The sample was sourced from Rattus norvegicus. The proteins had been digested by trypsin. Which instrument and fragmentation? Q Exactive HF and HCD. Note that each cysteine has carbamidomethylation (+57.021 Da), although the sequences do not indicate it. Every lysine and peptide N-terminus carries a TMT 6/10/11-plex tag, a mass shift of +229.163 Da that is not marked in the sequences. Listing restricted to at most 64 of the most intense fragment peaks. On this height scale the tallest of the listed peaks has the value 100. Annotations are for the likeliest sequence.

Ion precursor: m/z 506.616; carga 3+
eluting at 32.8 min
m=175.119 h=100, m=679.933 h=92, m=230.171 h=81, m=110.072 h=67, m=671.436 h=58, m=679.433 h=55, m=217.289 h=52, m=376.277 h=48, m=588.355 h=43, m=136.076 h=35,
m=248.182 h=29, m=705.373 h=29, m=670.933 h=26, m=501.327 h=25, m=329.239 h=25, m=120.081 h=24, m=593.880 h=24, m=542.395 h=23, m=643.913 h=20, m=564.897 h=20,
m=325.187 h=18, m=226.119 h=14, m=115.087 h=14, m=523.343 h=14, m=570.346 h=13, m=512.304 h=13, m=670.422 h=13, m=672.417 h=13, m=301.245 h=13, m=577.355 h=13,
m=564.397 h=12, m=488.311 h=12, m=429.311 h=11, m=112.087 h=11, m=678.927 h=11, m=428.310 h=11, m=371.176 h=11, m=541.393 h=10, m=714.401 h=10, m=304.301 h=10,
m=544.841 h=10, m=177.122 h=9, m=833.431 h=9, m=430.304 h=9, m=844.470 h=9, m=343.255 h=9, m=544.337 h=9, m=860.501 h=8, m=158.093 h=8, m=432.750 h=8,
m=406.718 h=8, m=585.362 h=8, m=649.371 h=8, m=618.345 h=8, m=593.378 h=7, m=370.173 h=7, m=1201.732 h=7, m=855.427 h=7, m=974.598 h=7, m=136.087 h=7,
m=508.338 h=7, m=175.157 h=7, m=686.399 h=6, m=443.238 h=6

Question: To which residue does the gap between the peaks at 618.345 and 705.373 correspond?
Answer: The gap is 87.028, which matches serine (S), residue mass 87.032.

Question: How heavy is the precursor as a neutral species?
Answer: 1516.826 Da, from (m/z − 1.00728) × 3.

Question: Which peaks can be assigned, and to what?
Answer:
- 175.119: y1
- 618.345: y5
- 705.373: y6
- 833.431: y7
- 329.239: b1
- 501.327: b3
- 588.355: b4
- 158.093: y1-NH3
- 570.346: b4-H2O
- 301.245: a1
- 112.087: immonium R-NH3
- 230.171: tag ion

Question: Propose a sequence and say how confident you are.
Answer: VTASPQSLCGLR (secure, 99%)

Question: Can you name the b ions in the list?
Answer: b1, b3 and b4.

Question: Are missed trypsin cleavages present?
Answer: It has none.

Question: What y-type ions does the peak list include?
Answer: y1, y5, y6 and y7.

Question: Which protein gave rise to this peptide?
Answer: Alpha-1-inhibitor 3 (A1i3, P14046), residues 587 to 598; it is shared, with other genes numbering 4.